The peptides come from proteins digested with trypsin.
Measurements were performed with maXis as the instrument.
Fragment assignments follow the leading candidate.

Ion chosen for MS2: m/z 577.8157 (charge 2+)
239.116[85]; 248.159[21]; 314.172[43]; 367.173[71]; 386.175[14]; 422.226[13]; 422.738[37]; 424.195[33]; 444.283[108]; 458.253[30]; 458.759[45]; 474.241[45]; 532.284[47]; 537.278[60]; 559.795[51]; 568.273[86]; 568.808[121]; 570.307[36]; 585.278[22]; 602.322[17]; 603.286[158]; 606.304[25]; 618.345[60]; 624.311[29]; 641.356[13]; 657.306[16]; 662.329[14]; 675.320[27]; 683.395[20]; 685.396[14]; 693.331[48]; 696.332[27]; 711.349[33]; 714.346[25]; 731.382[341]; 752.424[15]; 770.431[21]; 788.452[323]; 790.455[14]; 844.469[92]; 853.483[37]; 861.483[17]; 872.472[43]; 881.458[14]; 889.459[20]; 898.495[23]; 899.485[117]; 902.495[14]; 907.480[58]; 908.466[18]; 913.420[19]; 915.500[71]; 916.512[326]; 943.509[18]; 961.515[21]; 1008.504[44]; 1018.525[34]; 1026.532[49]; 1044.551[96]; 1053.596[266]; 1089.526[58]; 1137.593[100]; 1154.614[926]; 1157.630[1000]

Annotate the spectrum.
239.116 -> b2; 248.159 -> y2; 367.173 -> b3; 424.195 -> b4; 444.283 -> y4; 458.759 -> y9(2+); 537.278 -> b5; 568.808 -> p-H2O(2+); 606.304 -> b6-H2O; 618.345 -> y6; 624.311 -> b6; 693.331 -> b7-H2O; 711.349 -> b7; 788.452 -> y8; 889.459 -> b9-H2O; 898.495 -> y9-H2O; 899.485 -> y9-NH3; 916.512 -> y9; 1008.504 -> b10; 1154.614 -> p

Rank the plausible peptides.
1. THQGLSSPVTK (90%)

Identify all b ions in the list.
b2, b3, b4, b5, b6, b7 and b10.

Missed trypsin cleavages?
None were missed.

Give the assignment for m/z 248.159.
What appears at m/z 248.159 is y2, namely the last 2 residues (TK), charge 1+.